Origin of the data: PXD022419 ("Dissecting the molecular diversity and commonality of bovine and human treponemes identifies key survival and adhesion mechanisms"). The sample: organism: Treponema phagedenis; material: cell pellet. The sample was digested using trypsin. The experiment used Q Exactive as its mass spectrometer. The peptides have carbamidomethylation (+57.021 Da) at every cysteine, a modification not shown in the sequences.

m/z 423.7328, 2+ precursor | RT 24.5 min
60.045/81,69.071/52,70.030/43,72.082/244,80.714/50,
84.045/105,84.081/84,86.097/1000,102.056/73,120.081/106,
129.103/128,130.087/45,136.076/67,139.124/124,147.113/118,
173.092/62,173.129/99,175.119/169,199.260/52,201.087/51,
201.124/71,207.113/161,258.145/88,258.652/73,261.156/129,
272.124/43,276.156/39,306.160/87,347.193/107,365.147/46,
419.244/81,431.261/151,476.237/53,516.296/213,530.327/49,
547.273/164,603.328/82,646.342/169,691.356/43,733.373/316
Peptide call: ISVAEAEK [firm]
Formula: C36H63N9O14; Intensity explained: 64%; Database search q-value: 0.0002; Precursor neutral mass: 845.451 Da
Peak annotations: 60.045 S immonium; 72.082 V immonium; 84.045 E-H2O immonium; 84.081 K-NH3 immonium; 86.097 L/I immonium; 102.056 E immonium; 129.103 y1-H2O; 130.087 y1-NH3; 147.113 y1; 173.092 AE-CO internal; 173.129 a2; 201.087 AE internal; 201.124 b2; 258.145 y2-H2O; 272.124 AEA internal; 276.156 y2; 347.193 y3; 476.237 y4; 547.273 y5; 646.342 y6; 733.373 y7